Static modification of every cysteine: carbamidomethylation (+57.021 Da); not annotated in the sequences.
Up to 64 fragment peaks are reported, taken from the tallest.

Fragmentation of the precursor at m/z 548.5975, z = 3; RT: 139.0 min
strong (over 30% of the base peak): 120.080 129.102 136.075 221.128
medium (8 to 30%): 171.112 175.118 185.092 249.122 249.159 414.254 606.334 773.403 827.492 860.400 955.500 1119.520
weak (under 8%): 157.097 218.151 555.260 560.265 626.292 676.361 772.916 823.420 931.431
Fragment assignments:
y1: 175.12
y4: 555.26
y5: 626.29
y7: 860.40
y8: 931.43
y10: 1119.52
y10(2+): 560.27
b2: 249.12
a2: 221.13
F immonium: 120.08
Y immonium: 136.08
Proposed peptide: TFYLSTASFADQHR
ID confidence: almost certain, 99%
Mass error: -2.0 ppm
Bonds covered: 7 of 13
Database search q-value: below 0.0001
Protein: Putative aliphatic sulfonates-binding protein (PP_3528, Q88H37)
Location: 224-237
Species: Pseudomonas putida
Observed mass: 1642.771 Da

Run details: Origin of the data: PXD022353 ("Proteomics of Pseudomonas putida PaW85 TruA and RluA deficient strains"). The material is from Pseudomonas putida KT2440. Conditions of this sample: strain: PaW85 (KT2440 isogenic); material: whole cells; genotype: rluA deletion; medium: M9 glucose + casamino acids; time: mid-log phase. Peptides were produced with trypsin as the protease. The instrument used was LTQ Orbitrap XL.